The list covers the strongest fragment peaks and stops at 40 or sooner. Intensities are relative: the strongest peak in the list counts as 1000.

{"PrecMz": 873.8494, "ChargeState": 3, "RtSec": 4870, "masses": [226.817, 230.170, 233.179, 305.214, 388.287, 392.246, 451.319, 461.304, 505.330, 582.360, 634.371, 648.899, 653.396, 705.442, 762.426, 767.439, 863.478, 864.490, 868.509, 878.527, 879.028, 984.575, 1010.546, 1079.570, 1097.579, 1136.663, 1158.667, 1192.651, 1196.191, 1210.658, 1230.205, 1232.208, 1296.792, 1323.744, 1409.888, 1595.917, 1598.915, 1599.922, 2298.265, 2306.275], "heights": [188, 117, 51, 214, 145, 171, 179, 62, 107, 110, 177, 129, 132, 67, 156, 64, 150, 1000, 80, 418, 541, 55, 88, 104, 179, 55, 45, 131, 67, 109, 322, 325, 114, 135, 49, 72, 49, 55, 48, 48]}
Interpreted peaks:
y1 451.32
y2 582.36
y3 653.40
y4 767.44
y5 864.49
y6 1296.79
y6++ 648.90
y7 1409.89
y7++ 705.44
y10++ 879.03
b1 392.25
b2 505.33
b3 634.37
b4 762.43
b5 863.48
b6 1010.55
b7 1097.58
b8 1210.66
b9 1323.74
b10++ 878.53
y12-H2O++ 984.58
b7-H2O 1079.57
b8-H2O 1192.65
cleaved tag 305.21
Assignment: [TMTpro]-SIEQTFSIIK[TMTpro]PNAMK[TMTpro]
Certainty: confident
Next best: -
Formula: C100[13C]21H202N22[15N]6O32S
Calculated monoisotopic mass: 2618.5287 Da
Precursor error: -0.9 ppm
Bonds covered: 14 of 14
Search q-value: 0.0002
Species: Bdellovibrio bacteriovorus
Order not fixed by the main ion series: none

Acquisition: The sample is from Bdellovibrio bacteriovorus HD100. The proteins underwent trypsin digestion. These spectra were measured on Orbitrap Fusion Lumos.